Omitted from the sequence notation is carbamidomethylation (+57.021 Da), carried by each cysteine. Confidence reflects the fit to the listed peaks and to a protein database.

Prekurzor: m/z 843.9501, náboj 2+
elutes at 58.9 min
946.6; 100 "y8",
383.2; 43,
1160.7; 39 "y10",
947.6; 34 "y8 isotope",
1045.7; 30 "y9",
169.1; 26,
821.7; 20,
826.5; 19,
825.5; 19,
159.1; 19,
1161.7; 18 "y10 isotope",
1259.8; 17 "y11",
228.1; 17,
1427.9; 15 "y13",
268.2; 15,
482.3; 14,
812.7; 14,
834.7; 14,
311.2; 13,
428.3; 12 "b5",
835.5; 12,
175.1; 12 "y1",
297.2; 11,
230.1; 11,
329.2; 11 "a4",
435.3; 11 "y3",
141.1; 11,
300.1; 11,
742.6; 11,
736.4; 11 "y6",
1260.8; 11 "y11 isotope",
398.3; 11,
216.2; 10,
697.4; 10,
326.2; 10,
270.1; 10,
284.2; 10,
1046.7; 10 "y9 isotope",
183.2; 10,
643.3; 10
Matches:
1. AGMPAVDVPISTLPYR (near certain, 99%)
Calculated mass: 1685.8811 Da; Precursor error: +2.7 ppm; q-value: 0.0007; From protein: Uncharacterized protein (Tb08.26A17.70, Q57XG0); Protein positions: 191-206; Species: Trypanosoma brucei; Measured neutral mass: 1685.886 Da; Order not shown by the fragments: A1-M3, P4-A5, P9-I10, S11-L13, P14-Y15

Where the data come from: Sample from Trypanosoma brucei. Sample details: strain: procyclic form 29-13; material: mitochondrial extract; extract: streptavidin pulldown of biotinylated proteins; genotype: parental (no TurboID). Proteolysis: trypsin. Spectra were acquired by HCD fragmentation; the instrument was Orbitrap Fusion Lumos. Expect fragment mass errors of up to 0.5 m/z.